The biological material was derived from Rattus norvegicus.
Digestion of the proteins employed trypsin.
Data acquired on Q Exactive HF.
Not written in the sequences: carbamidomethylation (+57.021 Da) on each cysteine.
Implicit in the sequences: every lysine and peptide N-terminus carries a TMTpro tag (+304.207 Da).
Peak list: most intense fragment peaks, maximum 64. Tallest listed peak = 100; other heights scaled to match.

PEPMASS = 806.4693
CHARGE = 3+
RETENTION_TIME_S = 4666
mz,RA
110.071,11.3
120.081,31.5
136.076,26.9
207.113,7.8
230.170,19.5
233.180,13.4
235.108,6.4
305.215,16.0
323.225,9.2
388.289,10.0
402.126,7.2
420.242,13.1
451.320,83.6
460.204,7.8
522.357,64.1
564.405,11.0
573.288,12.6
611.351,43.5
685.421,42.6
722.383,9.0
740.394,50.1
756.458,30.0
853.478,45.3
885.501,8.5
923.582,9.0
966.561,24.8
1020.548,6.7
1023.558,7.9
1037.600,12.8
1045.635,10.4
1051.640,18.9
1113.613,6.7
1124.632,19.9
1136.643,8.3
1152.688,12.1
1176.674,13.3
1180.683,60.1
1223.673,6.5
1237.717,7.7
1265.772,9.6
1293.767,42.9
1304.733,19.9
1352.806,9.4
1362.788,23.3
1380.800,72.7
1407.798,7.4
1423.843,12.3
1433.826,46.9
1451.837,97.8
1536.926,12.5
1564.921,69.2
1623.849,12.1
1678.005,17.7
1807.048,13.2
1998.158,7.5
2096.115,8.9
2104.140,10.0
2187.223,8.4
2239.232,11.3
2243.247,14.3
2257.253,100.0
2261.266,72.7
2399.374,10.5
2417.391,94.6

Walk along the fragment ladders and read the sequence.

The neutral mass calculated from the precursor m/z 806.4693 and charge 3+ is 2416.386 Da.

Starting from water plus a proton (19.018), the y series reads from the C-terminus:
y1 451.320: +432.302 = K(+304.21)
y2 611.351: +160.031 = C(+57.02)
y3 740.394: +129.043 = E
y4 853.478: +113.084 = L/I
y5 966.561: +113.083 = L/I
y6 1037.600: +71.039 = A
y7 1124.632: +87.032 = S
y8 1237.717: +113.085 = L/I
y? 1998.158: +760.441 = residues not identified by this step
Going from the last y ion to the whole peptide (MH+): 419.24 = D with the terminal +304.21

For the b series, read from the N-terminus and start from a proton (1.007):
b1 420.242: +419.235 = D with the terminal +304.21
b3 923.582: +503.340 = possibly A + K(+304.21) (order not shown)
b4 1051.640: +128.058 = Q
b5 1180.683: +129.043 = E
b6 1293.767: +113.084 = L/I
b7 1380.800: +87.033 = S
b8 1451.837: +71.037 = A
b9 1564.921: +113.084 = L/I
b10 1678.005: +113.084 = L/I
b11 1807.048: +129.043 = E
From: last b ion; to: whole peptide (MH+ - H2O); difference: 592.33 = possibly C(+57.02) + K(+304.21) (order not shown)

Together the steps give D[503.340 Da]QELSALLECK, with each open stretch written as its mass. I and L are not distinguished.

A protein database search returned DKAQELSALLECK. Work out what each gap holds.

The gap of 503.340 is K[+304.2071]A, calculated 503.339.
The whole peptide comes to 2416.382 Da, against 2416.386 measured.

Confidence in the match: 0.99
Annotated peaks: 305.22 -> intact tag, 420.24 -> b1, 451.32 -> y1, 611.35 -> y2, 722.38 -> y3-H2O, 740.39 -> y3, 853.48 -> y4, 923.58 -> b3, 966.56 -> y5, 1037.60 -> y6, 1051.64 -> b4, 1124.63 -> y7, 1152.69 -> a5, 1180.68 -> b5, 1237.72 -> y8, 1265.77 -> a6, 1293.77 -> b6, 1352.81 -> a7, 1362.79 -> b7-H2O, 1380.80 -> b7, 1423.84 -> a8, 1433.83 -> b8-H2O, 1451.84 -> b8, 1536.93 -> a9, 1564.92 -> b9, 1678.01 -> b10, 1807.05 -> b11, 1998.16 -> y12, 2417.39 -> precursor